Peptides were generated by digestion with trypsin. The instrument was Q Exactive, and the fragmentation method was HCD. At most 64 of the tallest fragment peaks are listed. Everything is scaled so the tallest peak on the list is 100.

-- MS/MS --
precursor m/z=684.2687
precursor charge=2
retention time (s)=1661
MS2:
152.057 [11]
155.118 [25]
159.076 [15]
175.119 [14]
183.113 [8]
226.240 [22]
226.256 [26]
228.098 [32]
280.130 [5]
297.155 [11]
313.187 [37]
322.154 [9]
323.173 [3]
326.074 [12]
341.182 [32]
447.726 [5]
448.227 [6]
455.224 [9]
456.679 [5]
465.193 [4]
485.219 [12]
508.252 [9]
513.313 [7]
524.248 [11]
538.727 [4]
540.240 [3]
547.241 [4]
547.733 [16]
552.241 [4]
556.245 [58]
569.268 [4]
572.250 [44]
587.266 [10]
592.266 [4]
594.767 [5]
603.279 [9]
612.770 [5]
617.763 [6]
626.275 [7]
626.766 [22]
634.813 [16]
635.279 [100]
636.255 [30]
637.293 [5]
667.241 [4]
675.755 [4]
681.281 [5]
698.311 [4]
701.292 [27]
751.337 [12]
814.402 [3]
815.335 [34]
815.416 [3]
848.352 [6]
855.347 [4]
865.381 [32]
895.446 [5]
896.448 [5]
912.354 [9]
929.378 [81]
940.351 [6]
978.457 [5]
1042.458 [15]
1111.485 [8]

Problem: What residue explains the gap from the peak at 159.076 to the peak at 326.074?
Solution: The peaks are 166.998 apart, matching serine (S) with phosphorylation with residue mass 166.998.

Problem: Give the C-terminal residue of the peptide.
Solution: Arginine, symbol R.

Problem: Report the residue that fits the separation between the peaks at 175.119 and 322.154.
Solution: Delta = 147.035; match: methionine (M) with oxidation (residue mass 147.035).

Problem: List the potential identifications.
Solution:
1. SAS[+79.9663]INNESYM[+15.9949]R (0.99)

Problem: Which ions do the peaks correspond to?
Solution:
  159.076 b2
  175.119 y1
  228.098 b3-H3PO4
  322.154 y2
  326.074 b3
  341.182 b4-H3PO4
  455.224 b5-H3PO4
  456.679 y7-NH3^2
  465.193 y7^2
  485.219 y3
  508.252 y4-CH4SO
  556.245 y9-H3PO4^2
  569.268 b6-H3PO4
  572.250 y4
  635.279 precursor-H3PO4^2
  637.293 y5-CH4SO
  667.241 b6
  675.755 precursor-NH3^2
  698.311 b7-H3PO4
  701.292 y5
  751.337 y6-CH4SO
  815.335 y6
  865.381 y7-CH4SO
  912.354 y7-NH3
  929.378 y7
  978.457 y8-CH4SO
  1042.458 y8
  1111.485 y9-H3PO4

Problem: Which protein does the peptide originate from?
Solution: Probable transcriptional regulator SLK2 (SLK2, Q94BP0), residues 93 to 103 (not unique: other genes encoding it, 1).

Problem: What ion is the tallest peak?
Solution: m/z 635.279 represents precursor-H3PO4^2, namely the whole peptide after loss of phosphoric acid.

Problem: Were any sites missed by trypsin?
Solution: Count: 0.

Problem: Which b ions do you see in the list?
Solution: b2, b3 and b6.